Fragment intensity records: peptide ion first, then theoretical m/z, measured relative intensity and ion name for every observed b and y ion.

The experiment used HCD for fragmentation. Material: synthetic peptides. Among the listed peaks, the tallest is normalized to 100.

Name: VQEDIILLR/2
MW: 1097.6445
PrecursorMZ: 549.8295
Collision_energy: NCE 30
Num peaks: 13
175.119 6 y1
228.134 33 b2
288.203 5 y2
357.177 4 b3
401.287 14 y3
472.204 3 b4
500.295 4 y8²⁺
514.371 19 y4
585.288 1 b5
627.455 16 y5
742.482 26 y6
871.525 100 y7
999.583 8 y8

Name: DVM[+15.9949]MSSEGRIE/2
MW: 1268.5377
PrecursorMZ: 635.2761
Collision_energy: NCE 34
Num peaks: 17
148.060 13 y1
215.103 41 b2
261.145 6 y2
362.138 87 b3
417.246 4 y3
454.711 2 y8²⁺
474.267 42 y4
493.179 4 b4
505.208 1 b9²⁺
528.228 8 y9²⁺
580.211 2 b5
603.310 25 y5
690.342 56 y6
777.374 100 y7
908.414 70 y8
1009.408 2 b9
1055.450 12 y9

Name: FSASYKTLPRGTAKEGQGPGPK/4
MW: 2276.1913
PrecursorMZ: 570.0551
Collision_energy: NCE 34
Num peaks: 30
147.113 49 y1
228.134 5 y5²⁺
235.108 34 b2
244.166 51 y2
292.164 14 y6²⁺
301.187 11 y3
398.240 20 y4
449.243 8 y9²⁺
455.261 43 y5
498.279 6 y15³⁺
531.962 14 y16³⁺
546.626 9 b15³⁺
574.660 32 y17³⁺
583.320 8 y6
629.015 29 y18³⁺
640.341 50 y7
658.025 47 y19³⁺
678.685 11 b20³⁺
681.704 71 y20³⁺
690.373 30 y14²⁺
690.867 33 b13²⁺
710.715 73 y21³⁺
711.036 98 b21³⁺
746.915 31 y15²⁺
754.915 12 b14²⁺
769.384 31 y8
797.439 100 y16²⁺
861.487 48 y17²⁺
897.479 7 y9
943.018 9 y18²⁺

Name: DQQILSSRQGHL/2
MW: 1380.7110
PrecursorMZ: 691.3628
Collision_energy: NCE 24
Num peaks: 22
244.093 32 b2
269.161 13 y2
326.182 9 y3
372.151 77 b3
449.249 1 y8²⁺
454.241 9 y4
485.235 53 b4
505.791 4 y9²⁺
569.820 39 y10²⁺
598.320 22 b5
610.342 10 y5
625.815 100 b11²⁺
633.849 47 y11²⁺
685.352 7 b6
697.374 26 y6
784.406 67 y7
897.490 77 y8
928.485 8 b8
1010.574 30 y9
1056.543 6 b9
1113.565 10 b10
1138.633 13 y10

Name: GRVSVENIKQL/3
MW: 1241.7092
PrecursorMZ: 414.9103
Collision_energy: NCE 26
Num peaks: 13
132.102 62 y1
214.130 8 b2
260.160 15 y2
388.255 49 y3
400.230 73 b4
499.299 100 b5
501.340 34 y4
556.315 48 b10²⁺
615.382 35 y5
628.341 46 b6
742.384 35 b7
855.468 15 b8
983.563 18 b9

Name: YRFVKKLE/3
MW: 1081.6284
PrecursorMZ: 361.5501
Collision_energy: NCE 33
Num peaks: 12
148.060 52 y1
261.145 13 y2
320.172 100 b2
389.239 34 y3
411.753 17 b6²⁺
460.290 10 y7²⁺
467.240 53 b3
468.295 8 b7²⁺
517.334 33 y4
566.309 27 b4
694.404 60 b5
822.498 9 b6

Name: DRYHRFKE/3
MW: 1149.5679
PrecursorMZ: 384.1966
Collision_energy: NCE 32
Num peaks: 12
148.060 84 y1
272.135 59 b2
286.632 12 b4²⁺
358.696 13 y5²⁺
364.683 100 b5²⁺
423.224 7 y3
435.199 21 b3
438.217 42 b6²⁺
502.265 70 b7²⁺
572.258 28 b4
579.325 16 y4
716.384 15 y5

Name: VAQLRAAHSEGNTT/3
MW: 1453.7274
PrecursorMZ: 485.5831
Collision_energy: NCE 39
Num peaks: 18
120.066 100 y1
171.113 26 b2
221.113 12 y2
299.171 14 b3
320.200 3 b6²⁺
412.255 4 b4
424.248 38 b8²⁺
467.764 32 b9²⁺
532.286 15 b10²⁺
560.797 30 b11²⁺
568.357 12 b5
608.252 2 y6
617.818 21 b12²⁺
639.394 12 b6
710.431 66 b7
847.490 34 b8
934.522 4 b9
1063.564 2 b10

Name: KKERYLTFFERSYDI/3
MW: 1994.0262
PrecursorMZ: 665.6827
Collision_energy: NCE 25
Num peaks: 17
129.102 42 b2²⁺
132.102 24 y1
247.129 14 y2
409.748 26 b6²⁺
460.272 22 b7²⁺
465.222 10 y7²⁺
533.806 46 b8²⁺
607.340 18 b9²⁺
653.325 10 y5
782.368 20 y6
869.925 66 y13²⁺
874.960 22 b13²⁺
929.436 36 y7
932.473 58 b14²⁺
933.973 100 y14²⁺
1076.505 20 y8
1177.552 12 y9

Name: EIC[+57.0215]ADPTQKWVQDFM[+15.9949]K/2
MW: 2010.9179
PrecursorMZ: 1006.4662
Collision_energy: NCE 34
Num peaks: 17
147.113 44 y1
243.134 36 b2
294.148 100 y2
403.165 56 b3
441.217 52 y3
474.202 16 b4
556.244 43 y4
589.229 24 b5
684.302 29 y5
712.356 62 y11²⁺
783.371 52 y6
885.403 16 y14²⁺
969.450 54 y7
1097.545 43 y8
1229.562 25 b10
1328.630 17 b11
1423.704 59 y11

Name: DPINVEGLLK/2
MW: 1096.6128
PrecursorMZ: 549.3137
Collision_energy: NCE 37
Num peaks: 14
147.113 40 y1
213.087 100 b2
260.197 48 y2
326.171 22 b3
373.281 11 y3
430.302 57 y4
440.214 15 b4
491.800 9 y9²⁺
539.282 5 b5
559.345 45 y5
658.413 29 y6
725.346 2 b7
772.456 77 y7
885.540 25 y8

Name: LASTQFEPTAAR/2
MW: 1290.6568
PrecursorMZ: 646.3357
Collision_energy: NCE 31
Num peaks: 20
175.119 11 y1
185.128 38 b2
246.156 6 y2
272.160 11 b3
317.193 4 y3
373.208 2 b4
418.241 4 y4
460.235 5 y8²⁺
501.267 5 b5
510.759 3 y9²⁺
515.294 98 y5
554.275 1 y10²⁺
644.336 54 y6
648.335 2 b6
777.378 1 b7
791.405 100 y7
919.463 37 y8
1020.511 20 y9
1107.543 28 y10
1178.580 7 y11

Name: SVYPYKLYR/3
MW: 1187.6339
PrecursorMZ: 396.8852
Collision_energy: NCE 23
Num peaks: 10
187.108 11 b2
338.182 2 y2
371.716 2 y5²⁺
420.242 37 y6²⁺
451.266 4 y3
501.774 100 y7²⁺
551.308 4 y8²⁺
579.361 5 y4
742.425 6 y5
839.477 4 y6

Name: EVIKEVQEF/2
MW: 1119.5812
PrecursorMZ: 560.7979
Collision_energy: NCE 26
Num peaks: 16
166.086 100 y1
229.118 28 b2
295.129 27 y2
342.202 4 b3
413.737 7 b7²⁺
423.187 12 y3
446.742 3 y7²⁺
470.297 5 b4
522.256 1 y4
599.340 8 b5
651.298 3 y5
698.408 19 b6
779.393 26 y6
826.467 41 b7
892.477 47 y7
955.509 40 b8